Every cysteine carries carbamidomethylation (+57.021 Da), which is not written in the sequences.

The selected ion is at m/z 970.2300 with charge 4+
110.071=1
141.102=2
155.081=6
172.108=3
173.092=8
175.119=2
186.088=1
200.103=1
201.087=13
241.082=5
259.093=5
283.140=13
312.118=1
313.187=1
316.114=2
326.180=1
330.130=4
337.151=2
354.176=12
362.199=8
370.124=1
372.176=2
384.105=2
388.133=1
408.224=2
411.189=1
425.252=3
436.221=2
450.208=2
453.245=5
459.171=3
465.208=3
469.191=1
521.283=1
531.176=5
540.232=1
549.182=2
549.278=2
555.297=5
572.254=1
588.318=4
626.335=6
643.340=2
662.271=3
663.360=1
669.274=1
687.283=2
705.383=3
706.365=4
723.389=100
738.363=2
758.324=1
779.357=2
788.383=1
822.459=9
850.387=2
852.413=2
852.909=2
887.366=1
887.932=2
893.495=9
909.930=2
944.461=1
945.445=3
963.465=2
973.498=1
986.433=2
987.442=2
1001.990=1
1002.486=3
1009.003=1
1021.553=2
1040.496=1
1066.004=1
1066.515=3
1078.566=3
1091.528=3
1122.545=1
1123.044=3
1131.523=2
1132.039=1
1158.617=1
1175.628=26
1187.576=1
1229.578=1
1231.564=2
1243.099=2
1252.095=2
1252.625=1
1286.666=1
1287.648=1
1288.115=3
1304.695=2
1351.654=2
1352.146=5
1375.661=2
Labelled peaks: 723.39 y(7), 1175.63 y(12), 201.09 b(2), 283.14 QPG internal, 354.18 PGQA internal, 893.50 y(9), 822.46 y(8), 173.09 a(2), 362.20 y(7)^2, 626.34 y(6), 155.08 PG internal, 453.25 PGQAV internal, 241.08 EE-H2O internal, 555.30 y(5), 259.09 EE internal, 330.13 b(3), 706.37 y(7)-NH3, 588.32 y(12)^2, 465.21 PTHE internal, 459.17 b(4), 1078.57 y(11), 705.38 y(7)-H2O, 172.11 QA-CO internal, 175.12 y(1), 549.28 PAGSHV internal, 450.21 PAGSH internal, 316.11 DAE internal, 372.18 EEL internal, 687.28 b(6), 643.34 y(13)-H2O^2, 1021.55 y(10), 987.44 b(9)+i, 1131.52 b(19)^2, 986.43 b(9), 370.12 EEE-H2O internal, 572.25 b(5), 1286.67 y(13)-NH3, 388.13 EEE internal, 110.07 imm H, 669.27 b(6)-H2O, 887.37 b(8), 758.32 b(7), 186.09 GQ internal, 200.10 QA internal, 313.19 QAL internal, 312.12 b(3)-H2O
Putative IDs:
1. AEEELDAEVLEVFHPTHEWQALQPGQAVPAGSHVR via the M+1 peak 0.85
Formula: C172H258N48O55; Cleavages seen: 18 of 34; From protein: Nucleotide exchange factor SIL1 (SIL1, Q9H173); Position in protein: 58-92; Neutral mass: 3876.891 Da (M+1 peak)

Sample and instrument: Species sampled: Homo sapiens. enzyme=trypsin. Fragmentation method: HCD.